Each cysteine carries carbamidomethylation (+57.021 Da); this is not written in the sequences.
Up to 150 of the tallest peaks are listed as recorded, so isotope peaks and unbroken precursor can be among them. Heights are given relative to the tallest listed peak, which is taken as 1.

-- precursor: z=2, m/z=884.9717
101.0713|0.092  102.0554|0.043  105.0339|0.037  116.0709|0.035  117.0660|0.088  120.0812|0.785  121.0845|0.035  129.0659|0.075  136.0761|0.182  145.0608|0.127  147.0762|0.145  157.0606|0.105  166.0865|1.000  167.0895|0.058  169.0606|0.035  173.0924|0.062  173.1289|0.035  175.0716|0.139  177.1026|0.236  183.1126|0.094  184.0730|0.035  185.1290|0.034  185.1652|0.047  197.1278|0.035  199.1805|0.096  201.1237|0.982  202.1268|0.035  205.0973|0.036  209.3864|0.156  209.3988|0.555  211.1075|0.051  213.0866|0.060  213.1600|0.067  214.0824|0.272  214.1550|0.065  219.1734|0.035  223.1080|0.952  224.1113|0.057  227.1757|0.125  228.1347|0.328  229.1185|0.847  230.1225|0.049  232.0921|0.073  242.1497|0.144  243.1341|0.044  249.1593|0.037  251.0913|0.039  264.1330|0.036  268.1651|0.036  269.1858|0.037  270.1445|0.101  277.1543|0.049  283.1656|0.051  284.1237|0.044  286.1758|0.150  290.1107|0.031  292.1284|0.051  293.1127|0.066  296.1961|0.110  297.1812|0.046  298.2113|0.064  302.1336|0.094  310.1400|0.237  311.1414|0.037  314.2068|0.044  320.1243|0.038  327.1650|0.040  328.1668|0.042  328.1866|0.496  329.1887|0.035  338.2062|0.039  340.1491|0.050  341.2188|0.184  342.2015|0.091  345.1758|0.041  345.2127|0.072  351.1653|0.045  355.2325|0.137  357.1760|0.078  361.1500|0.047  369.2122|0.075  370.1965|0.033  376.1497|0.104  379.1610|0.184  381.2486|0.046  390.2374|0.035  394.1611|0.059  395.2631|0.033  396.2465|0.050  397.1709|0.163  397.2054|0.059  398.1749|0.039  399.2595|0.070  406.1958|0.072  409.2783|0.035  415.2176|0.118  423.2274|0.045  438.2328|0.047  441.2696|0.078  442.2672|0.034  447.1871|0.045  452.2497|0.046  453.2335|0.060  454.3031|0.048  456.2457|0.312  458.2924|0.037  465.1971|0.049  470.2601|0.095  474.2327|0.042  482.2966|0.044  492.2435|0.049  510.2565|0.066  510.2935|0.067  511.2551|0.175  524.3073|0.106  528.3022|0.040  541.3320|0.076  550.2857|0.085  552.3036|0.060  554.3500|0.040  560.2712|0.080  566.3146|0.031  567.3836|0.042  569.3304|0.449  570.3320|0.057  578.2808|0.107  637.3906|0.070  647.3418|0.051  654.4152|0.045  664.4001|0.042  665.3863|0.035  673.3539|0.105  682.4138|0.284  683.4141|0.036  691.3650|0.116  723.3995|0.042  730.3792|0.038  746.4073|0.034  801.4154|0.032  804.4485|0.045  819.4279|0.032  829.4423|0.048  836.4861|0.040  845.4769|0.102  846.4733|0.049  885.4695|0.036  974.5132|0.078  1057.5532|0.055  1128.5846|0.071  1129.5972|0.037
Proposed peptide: DLVQLLYETALLSSGF
Confidence: high, 99%
Lower-ranked matches: none in contention
Mods: none
Molecular formula: C82H129N17O26
Mass error: -0.4 ppm
Cleavages seen: 12 of 15
Measured neutral mass: 1767.929 Da
Cleavage: one end was not made by the enzyme
Residues whose order the peaks leave open: D1-L2, T9-L11
Labelled peaks: 166.0865 [y1] | 223.1080 [y2] | 310.1400 [y3] | 397.1709 [y4] | 510.2565 [y5] | 229.1185 [b2] | 328.1866 [b3] | 456.2457 [b4] | 569.3304 [b5] | 682.4138 [b6] | 845.4769 [b7] | 974.5132 [b8] | 205.0973 [y2-H2O] | 292.1284 [y3-H2O] | 379.1610 [y4-H2O] | 492.2435 [y5-H2O] | 211.1075 [b2-H2O] | 438.2328 [b4-H2O] | 552.3036 [b5-NH3] | 664.4001 [b6-H2O] | 665.3863 [b6-NH3] | 1057.5532 [b9-H2O] | 1128.5846 [b10-H2O] | 201.1237 [a2] | 541.3320 [a5] | 654.4152 [a6] | 117.0660 [internal SG-CO] | 145.0608 [internal SG] | 147.0762 [internal SS-CO] | 157.0606 [internal SS-H2O] | 173.0924 [internal TA] | 175.0716 [internal SS] | 185.1290 [internal AL] | 185.1652 [internal LV-CO] | 199.1805 [internal LL-CO] | 213.1600 [internal LV] | 214.0824 [internal SSG-H2O] | 214.1550 [internal QL-CO] | 227.1757 [internal LL] | 228.1347 [internal VQ] | 232.0921 [internal SSG] | 242.1497 [internal QL] | 249.1593 [internal LY-CO] | 268.1651 [internal TAL-H2O] | 277.1543 [internal LY] | 284.1237 [internal ETA-H2O] | 286.1758 [internal TAL] | 293.1127 [internal YE] | 296.1961 [internal LLS-H2O] | 298.2113 [internal ALL] | 302.1336 [internal ETA] | 314.2068 [internal LLS] | 341.2188 [internal LVQ] | 345.1758 [internal LSSG] | 355.2325 [internal QLL] | 376.1497 [internal YET-H2O] | 390.2374 [internal LLY] | 394.1611 [internal YET] | 399.2595 [internal TALL] | 406.1958 [internal LYE] | 415.2176 [internal ETAL] | 454.3031 [internal LVQL] | 465.1971 [internal YETA] | 101.0713 [Imm-Q] | 102.0554 [Imm-E] | 120.0812 [Imm-F] | 136.0761 [Imm-Y] | 121.0845 [Imm-F M+1] | 167.0895 [y1 M+1] | 202.1268 [a2 M+1] | 224.1113 [y2 M+1] | 230.1225 [b2 M+1] | 311.1414 [y3 M+1] | 329.1887 [b3 M+1] | 398.1749 [y4 M+1] | 570.3320 [b5 M+1] | 683.4141 [b6 M+1] | 846.4733 [b7 M+1] | 1129.5972 [b10-H2O M+1]

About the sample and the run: Sample origin: Macrostomum lignano. Recorded for this sample: strain: DV1. Digestion was done with trypsin. Setup: Q Exactive, HCD.